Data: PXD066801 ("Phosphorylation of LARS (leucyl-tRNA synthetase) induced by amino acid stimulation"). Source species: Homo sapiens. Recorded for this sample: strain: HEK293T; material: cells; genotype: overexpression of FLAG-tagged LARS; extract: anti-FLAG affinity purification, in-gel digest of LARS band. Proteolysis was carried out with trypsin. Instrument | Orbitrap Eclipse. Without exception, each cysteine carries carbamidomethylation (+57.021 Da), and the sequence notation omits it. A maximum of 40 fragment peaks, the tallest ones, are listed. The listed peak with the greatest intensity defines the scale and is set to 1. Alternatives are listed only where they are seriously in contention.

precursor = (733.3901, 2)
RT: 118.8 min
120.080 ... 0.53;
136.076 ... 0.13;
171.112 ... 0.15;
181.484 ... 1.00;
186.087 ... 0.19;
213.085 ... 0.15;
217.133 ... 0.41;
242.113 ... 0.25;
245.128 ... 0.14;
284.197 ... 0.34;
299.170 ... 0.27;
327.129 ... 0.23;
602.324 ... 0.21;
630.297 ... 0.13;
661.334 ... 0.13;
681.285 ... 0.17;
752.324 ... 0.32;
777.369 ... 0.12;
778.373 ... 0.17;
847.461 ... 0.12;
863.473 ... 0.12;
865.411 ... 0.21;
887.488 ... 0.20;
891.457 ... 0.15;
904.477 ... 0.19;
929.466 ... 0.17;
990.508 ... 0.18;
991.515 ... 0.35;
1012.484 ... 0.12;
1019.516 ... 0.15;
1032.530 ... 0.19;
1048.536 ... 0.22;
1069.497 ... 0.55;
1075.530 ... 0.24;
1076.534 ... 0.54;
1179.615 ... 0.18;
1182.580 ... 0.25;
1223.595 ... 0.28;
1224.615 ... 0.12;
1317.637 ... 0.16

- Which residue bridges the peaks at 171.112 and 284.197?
  The residue matching the gap of 113.085 is leucine or isoleucine (L/I), residue mass 113.084.

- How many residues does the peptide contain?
  Residue count: 14.

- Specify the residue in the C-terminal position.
  Lysine, symbol K.

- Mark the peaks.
  y6 at 681.285 | y7 at 752.324 | y8 at 865.411 | y9 at 1012.484 | y10 at 1069.497 | y11 at 1182.580 | b2 at 171.112 | b3 at 284.197 | immonium F at 120.080

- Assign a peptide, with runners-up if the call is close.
  1) GLLLGFLASTCADK	high

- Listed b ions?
  b2 and b3.